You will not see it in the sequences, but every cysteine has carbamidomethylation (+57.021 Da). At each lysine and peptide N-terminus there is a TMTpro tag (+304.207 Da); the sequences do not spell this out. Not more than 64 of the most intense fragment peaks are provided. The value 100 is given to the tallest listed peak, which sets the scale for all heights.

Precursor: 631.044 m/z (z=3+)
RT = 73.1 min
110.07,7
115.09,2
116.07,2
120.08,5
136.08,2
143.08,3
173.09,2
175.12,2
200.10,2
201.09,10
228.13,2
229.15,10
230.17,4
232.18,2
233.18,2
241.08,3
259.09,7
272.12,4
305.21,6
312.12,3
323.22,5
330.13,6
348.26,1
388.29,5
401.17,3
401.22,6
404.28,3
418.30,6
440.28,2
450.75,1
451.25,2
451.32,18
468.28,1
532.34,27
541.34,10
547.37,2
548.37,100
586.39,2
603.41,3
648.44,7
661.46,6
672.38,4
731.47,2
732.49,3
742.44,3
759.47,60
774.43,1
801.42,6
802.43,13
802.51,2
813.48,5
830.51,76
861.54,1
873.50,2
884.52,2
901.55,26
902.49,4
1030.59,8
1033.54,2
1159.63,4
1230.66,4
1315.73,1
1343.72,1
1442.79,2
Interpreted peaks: 451.32 is y1 | 548.37 is y2 | 661.46 is y3 | 732.49 is y4 | 861.54 is y5 | 418.30 is b1 | 532.34 is b2 | 759.47 is b4 | 830.51 is b5 | 901.55 is b6 | 1030.59 is b7 | 1159.63 is b8 | 1230.66 is b9 | 742.44 is b4-17 | 813.48 is b5-17 | 884.52 is b6-17 | 603.41 is a3 | 731.47 is a4 | 802.51 is a5 | 115.09 is int. AA-28 | 143.08 is int. AA | 173.09 is int. AE-28 | 200.10 is int. QA | 201.09 is int. AE | 228.13 is int. VQ | 241.08 is int. EE-18 | 259.09 is int. EE | 272.12 is int. AAE | 312.12 is int. AEE-18 | 330.13 is int. AEE | 401.17 is int. AAEE | 305.21 is tag ion
Possible identities:
1) LNVQAAEEALPK (99%)
Formula: C72[13C]14H145N17[15N]4O25 | Calculated mass: 1890.1072 Da | Backbone bonds with an ion: 10 of 11 | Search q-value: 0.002 | Protein match: Glycerol-3-phosphate dehydrogenase, mitochondrial (Gpd2, P35571) | Residues: 561-572 | Specificity: one end was not made by the enzyme | Order not fixed by the main ion series: V3-Q4

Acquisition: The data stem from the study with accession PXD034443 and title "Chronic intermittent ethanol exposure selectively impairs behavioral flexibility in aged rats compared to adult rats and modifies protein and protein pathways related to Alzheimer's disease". Organism(s): Rattus norvegicus. Experimental condition: material: hippocampus; time: aged (70 weeks old at start); tmt mix: ethanol gavage and water gavage rats; fraction: 2. The protease used was trypsin. Instrument used: Q Exactive HF.